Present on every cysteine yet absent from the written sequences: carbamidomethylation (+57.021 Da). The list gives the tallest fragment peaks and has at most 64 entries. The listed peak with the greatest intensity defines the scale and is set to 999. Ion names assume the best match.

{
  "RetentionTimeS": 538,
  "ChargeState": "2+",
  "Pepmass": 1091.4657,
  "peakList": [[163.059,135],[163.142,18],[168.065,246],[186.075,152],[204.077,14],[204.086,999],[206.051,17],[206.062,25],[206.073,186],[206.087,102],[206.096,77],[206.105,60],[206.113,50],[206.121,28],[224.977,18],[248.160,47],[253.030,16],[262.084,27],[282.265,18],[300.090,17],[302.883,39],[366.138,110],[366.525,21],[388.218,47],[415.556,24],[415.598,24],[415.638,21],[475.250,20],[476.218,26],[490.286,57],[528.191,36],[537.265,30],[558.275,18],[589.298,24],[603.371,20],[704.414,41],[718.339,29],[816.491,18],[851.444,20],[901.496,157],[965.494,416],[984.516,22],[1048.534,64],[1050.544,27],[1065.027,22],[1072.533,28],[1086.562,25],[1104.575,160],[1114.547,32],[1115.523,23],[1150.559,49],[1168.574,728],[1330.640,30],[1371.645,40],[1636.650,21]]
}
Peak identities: HexNAc oxonium 204.086 | Y1 1168.574 | Y0 965.494 | HexNAc-2H2O oxonium 168.065 | HexNAc-H2O oxonium 186.075 | HexHexNAc oxonium 366.138 | y4 490.286 | y2 248.160 | y6 704.414 | Y2 1371.645 | Hex2HexNAc oxonium 528.191 | b6 718.339 | b2 262.084 | b4 476.218 | b5 589.298 | y5 603.371 | y7 851.444
Top candidate: N(HexNAc2Hex5)M(ox)TILETK
Est. probability: 90%
Modifications: an N-glycan of composition HexNAc2Hex5 on N1 and oxidation on M2
Mass error: +1.9 ppm
Share of listed intensity explained: 64%
Backbone bonds with an ion: 6 of 7
Protein: Laminin subunit alpha-2 (Lama2, Q60675)
Species: Mus musculus
Observed mass: 2180.917 Da
Order not fixed by the main ion series: T7-K8

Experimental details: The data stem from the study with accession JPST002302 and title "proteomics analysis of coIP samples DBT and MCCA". The sample was obtained from Mus musculus. Protease: trypsin. Instrument used: Q Exactive. Fragmentation used: HCD.